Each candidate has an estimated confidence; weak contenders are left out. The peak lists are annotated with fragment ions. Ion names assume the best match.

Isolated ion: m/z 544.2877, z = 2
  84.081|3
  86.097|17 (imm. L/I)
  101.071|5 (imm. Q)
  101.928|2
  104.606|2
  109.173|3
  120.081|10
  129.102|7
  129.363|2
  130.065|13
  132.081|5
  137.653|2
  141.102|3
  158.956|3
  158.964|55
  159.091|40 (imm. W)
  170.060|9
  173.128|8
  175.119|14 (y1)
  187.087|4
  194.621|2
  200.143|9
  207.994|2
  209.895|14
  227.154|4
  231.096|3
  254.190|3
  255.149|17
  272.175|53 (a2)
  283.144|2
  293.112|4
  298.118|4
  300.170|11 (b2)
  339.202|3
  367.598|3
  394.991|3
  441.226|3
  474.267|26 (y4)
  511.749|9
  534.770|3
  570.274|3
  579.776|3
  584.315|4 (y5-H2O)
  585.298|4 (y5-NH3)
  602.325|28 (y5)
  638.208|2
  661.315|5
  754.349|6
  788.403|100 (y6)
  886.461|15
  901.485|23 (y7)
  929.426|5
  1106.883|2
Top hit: WLWQGLER 0.99
Theoretical neutral mass: 1086.5611 Da | Organism: Candidatus Nitrosocaldus | Neutral mass: 1086.561 Da

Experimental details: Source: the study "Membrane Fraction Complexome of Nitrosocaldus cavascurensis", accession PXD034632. The sample was taken from Candidatus Nitrosocaldus cavascurensis. Sample conditions: material: cell membrane fraction; medium: freshwater medium with 1 mM ammonium chloride and 1 mM pyruvate; setting: bioreactor batch culture at 68 °C, pH 7.0; extract: n-dodecyl-beta-D-maltoside solubilized membrane proteins, blue-native PAGE gel bands. Digestion of the proteins employed trypsin. Data were collected on Q Exactive HF. Note that fragments of known charge are reported as if singly charged.